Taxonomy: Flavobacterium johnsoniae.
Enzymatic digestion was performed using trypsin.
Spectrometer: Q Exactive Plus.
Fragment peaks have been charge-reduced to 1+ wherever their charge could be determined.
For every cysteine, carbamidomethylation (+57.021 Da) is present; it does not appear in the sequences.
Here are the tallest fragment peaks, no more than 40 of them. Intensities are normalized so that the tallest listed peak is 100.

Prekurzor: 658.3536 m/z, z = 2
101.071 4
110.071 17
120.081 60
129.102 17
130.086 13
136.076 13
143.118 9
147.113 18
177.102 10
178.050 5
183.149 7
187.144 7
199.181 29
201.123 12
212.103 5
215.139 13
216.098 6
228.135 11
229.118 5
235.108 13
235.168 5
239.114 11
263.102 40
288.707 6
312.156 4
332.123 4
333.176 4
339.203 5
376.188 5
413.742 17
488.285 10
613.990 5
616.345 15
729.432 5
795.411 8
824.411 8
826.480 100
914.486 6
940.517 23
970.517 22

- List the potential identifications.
  FDINPIQNNIK (0.99)

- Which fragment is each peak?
  101.071 imm(Q) | 120.081 imm(F) | 129.102 y1-H2O | 130.086 y1-NH3 | 147.113 y1 | 201.123 int DI-CO | 212.103 int NP | 228.135 int IN | 229.118 int DI | 235.108 a2 | 263.102 b2 | 339.203 int PIQ | 376.188 b3 | 413.742 y7²⁺ | 488.285 y4 | 616.345 y5 | 729.432 y6 | 826.480 y7 | 940.517 y8

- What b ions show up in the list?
  b2 and b3.

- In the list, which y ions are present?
  y1, y4, y5, y6, y7 and y8.

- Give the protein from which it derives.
  Probable alpha-L-glutamate ligase (BKM63_13875, A0A1J7BSM1), residues 55 to 65; it is shared, with other genes numbering 1.

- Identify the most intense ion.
  The peak at m/z 826.480 is y7: the last 7 residues (PIQNNIK), charge 1+.